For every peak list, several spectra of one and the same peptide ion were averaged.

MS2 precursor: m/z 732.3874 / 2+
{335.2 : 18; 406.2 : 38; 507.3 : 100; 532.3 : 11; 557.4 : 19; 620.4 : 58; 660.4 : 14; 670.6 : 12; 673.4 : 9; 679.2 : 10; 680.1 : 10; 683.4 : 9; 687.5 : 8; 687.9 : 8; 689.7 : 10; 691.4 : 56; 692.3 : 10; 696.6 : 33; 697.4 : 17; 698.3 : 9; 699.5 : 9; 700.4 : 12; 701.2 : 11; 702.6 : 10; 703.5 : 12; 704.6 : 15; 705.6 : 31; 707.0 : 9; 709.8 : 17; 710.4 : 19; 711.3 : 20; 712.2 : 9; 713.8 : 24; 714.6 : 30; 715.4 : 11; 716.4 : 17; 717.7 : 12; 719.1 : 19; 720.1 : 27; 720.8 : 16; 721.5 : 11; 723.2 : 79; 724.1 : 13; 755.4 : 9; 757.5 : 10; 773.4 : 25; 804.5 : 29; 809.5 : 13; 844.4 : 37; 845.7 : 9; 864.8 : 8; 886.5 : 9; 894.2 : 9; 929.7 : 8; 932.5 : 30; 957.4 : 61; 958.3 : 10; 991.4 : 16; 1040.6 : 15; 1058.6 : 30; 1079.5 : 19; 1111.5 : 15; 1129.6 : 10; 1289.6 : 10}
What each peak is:
507.3 → y4
723.2 → precursor-H2O++
620.4 → y5
691.4 → y6
406.2 → y3
844.4 → b8
1058.6 → b10
932.5 → y8
804.5 → y7
773.4 → b7
1079.5 → y9
335.2 → y2
1040.6 → b10-H2O
660.4 → b6
532.3 → b5
692.3 → y6 M+1
1289.6 → b12
1129.6 → b11
755.4 → b7-H2O
673.4 → y6-H2O
929.7 → a9
Suggested sequence: LAEAFQLALTAC(cam)R
ID confidence: confident
Runners-up: nothing close
PTMs: carbamidomethylation on C12 | Share of listed intensity explained: 48% | Bond coverage: 9 of 12 | Protein's organism: Schizosaccharomyces pombe

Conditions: Sample origin: Schizosaccharomyces pombe. Fragmentation used: CID. Expect fragment mass errors of up to 0.5 m/z.